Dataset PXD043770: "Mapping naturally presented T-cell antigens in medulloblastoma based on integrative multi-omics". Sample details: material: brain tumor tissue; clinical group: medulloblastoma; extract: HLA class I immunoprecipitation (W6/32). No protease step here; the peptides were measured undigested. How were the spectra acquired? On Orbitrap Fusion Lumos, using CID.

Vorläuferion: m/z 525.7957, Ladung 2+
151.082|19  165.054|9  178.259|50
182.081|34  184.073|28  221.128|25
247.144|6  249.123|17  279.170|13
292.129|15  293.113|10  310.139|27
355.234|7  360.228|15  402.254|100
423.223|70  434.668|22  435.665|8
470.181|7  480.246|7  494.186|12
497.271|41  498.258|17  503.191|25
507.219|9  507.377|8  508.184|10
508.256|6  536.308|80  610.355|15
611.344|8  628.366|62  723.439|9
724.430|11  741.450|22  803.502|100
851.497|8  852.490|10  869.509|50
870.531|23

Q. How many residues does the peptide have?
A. 9 residues.

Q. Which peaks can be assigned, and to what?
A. y1 +Y at 182.081; y2 +Q at 310.139; y3 +L at 423.223; y4 +L at 536.308; b6 at 628.366; b7 +L at 741.450; b8 +Q at 869.509; y2-H2O at 292.129; y2-NH3 at 293.113; b5-H2O at 497.271; b5-NH3 at 498.258; b6-H2O at 610.355; b6-NH3 at 611.344; b7-H2O at 723.439; b7-NH3 at 724.430; b8-H2O at 851.497; b8-NH3 at 852.490; int. LLQ at 355.234

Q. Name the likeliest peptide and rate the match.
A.
* TISNVLLQY (prob. 0.95)

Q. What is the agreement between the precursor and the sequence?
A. Error +1.1 ppm vs. calculated m/z 525.7951.

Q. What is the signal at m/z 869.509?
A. It is b8 at m/z 869.509: the first 8 residues (TISNVLLQ), charge 1+.

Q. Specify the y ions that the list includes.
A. y1, y2, y3 and y4.

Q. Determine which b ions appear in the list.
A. b6, b7 and b8.